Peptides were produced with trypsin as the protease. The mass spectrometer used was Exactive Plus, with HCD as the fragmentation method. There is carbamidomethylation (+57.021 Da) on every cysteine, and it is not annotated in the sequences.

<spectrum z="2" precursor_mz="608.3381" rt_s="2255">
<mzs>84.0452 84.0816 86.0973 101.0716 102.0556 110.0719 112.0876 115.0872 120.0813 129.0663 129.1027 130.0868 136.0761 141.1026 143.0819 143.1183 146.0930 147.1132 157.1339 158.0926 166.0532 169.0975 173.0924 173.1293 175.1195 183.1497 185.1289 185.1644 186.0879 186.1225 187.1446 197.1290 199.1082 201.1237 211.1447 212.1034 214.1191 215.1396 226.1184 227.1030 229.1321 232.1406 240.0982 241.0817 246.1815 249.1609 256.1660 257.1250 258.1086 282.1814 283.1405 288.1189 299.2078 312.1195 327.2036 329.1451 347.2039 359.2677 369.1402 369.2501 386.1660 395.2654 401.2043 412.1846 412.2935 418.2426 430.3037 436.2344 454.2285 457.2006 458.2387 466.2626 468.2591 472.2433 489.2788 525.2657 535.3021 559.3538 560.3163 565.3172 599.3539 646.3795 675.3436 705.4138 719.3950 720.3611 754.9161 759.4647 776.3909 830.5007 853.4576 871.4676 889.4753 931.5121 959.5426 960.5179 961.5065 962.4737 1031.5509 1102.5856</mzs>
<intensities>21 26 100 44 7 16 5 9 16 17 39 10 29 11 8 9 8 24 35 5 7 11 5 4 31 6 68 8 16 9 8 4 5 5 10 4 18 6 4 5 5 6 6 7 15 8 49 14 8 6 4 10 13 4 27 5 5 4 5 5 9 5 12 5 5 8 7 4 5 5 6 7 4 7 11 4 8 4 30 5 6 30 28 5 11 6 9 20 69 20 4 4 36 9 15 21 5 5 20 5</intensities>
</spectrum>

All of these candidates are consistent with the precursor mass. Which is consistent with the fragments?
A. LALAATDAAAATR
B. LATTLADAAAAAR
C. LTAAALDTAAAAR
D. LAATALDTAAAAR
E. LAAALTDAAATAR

Option E: LAAALTDAAATAR.

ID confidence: near certain, 99%
Matched peaks:
  86.0973 L/I immonium
  112.0876 R-17 immonium
  115.0872 internal AA-28
  143.0819 internal AA
  157.1339 a2
  158.0926 y1-17
  173.0924 internal AT
  175.1195 y1
  185.1289 b2
  187.1446 internal LT-28
  197.1290 internal LT-18
  214.1191 internal AAA
  215.1396 internal LT
  229.1321 y2-17
  256.1660 b3
  258.1086 internal DAA
  288.1189 internal TDA
  299.2078 a4
  327.2036 b4
  329.1451 internal DAAA
  347.2039 y3
  401.2043 internal ALTD
  418.2426 y4
  436.2344 y9-18^2
  489.2788 y5
  560.3163 y6
  675.3436 y7
  776.3909 y8
  871.4676 y9-18
  889.4753 y9
  960.5179 y10
  1031.5509 y11
  1102.5856 y12